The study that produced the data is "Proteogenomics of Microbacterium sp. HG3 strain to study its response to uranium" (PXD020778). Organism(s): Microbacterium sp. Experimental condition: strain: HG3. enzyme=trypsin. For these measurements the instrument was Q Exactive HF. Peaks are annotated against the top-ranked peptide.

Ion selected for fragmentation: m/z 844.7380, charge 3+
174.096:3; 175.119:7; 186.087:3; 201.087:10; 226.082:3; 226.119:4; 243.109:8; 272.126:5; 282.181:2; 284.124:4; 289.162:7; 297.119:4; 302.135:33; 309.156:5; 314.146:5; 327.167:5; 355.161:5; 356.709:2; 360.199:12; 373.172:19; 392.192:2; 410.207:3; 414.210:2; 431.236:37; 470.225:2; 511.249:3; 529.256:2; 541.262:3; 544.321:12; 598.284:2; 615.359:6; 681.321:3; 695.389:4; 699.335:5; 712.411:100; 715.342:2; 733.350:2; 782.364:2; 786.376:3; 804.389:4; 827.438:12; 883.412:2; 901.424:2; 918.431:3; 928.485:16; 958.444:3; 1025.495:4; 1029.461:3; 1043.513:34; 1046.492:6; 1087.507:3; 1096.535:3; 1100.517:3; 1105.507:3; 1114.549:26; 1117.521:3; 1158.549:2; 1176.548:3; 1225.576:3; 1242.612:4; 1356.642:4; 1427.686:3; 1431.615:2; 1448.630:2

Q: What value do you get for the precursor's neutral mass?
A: Subtract 1.00728 from the m/z and multiply the result by 3: 2531.192 Da.

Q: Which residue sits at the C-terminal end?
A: The residue is arginine (R).

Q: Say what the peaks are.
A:
mz,ion
175.119,y1 +R
289.162,y2 +N
360.199,y3 +A
431.236,y4 +A
544.321,y5 +I
615.359,y6 +A
712.411,y7 +P
356.709,y7++
827.438,y8 +D
928.485,y9 +T
1043.513,y10 +D
1114.549,y11 +A
1242.612,y12 +Q
1356.642,y13 +N
1427.686,y14 +A
302.135,b3 +TAE
373.172,b4 +A
470.225,b5 +P
541.262,b6 +A
598.284,b7 +G
699.335,b8 +T
901.424,b10 +TT
958.444,b11 +G
1105.507,b12 +F
1176.548,b13 +A
414.210,y4-NH3
695.389,y7-NH3
1025.495,y10-H2O
1096.535,y11-H2O
1225.576,y12-NH3
284.124,b3-H2O
355.161,b4-H2O
681.321,b8-H2O
782.364,b9-H2O
883.412,b10-H2O
1087.507,b12-H2O
1158.549,b13-H2O
186.087,internal AN
201.087,internal AE
226.119,internal PAG
243.109,internal NQ
272.126,internal AEA
282.181,internal PAI
314.146,internal ANQ
327.167,internal PAGT

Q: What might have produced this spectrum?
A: TAEAPAGTTTGFANQADTDPAIAANR
Conf.: near certain

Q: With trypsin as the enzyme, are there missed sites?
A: Count: 0.

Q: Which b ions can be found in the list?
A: b3, b4, b5, b6, b7, b8, b10, b11, b12 and b13.

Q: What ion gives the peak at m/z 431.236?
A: The annotation at m/z 431.236 is y4, which stands for the last 4 residues (AANR), charge 1+.